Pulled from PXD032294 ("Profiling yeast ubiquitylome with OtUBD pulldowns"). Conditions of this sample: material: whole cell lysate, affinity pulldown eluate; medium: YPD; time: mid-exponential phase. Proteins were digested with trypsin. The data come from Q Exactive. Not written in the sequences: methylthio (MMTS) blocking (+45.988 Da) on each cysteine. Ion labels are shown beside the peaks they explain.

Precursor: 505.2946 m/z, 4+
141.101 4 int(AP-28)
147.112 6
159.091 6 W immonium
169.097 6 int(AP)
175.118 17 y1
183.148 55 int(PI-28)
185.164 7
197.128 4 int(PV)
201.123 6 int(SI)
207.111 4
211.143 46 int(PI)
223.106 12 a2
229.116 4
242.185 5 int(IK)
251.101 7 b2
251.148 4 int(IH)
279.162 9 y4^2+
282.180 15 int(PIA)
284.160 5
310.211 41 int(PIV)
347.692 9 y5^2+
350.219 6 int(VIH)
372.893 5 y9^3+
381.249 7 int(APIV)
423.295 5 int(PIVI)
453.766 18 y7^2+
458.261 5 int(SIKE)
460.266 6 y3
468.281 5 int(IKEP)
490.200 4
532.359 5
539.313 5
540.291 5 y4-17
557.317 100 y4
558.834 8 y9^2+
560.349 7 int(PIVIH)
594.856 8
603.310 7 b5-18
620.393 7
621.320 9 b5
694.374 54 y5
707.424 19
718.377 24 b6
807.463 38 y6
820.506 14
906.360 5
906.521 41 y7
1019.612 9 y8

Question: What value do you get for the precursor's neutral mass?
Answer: It is 2017.149 Da, since (m/z − 1.00728) × 4 gives that value.

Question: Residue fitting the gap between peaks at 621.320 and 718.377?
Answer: The observed gap, 97.057, agrees with the residue mass of proline (P), 97.053.

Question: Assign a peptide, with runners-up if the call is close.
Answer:
1. YSIKEPIAPIVIHPVWR | near certain

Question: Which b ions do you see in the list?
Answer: b2, b5 and b6.

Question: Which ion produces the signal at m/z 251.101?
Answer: m/z 251.101 corresponds to b2, i.e. the first 2 residues (YS), charge 1+.

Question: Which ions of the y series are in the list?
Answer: y1, y3, y4, y5, y6, y7, y8 and y9.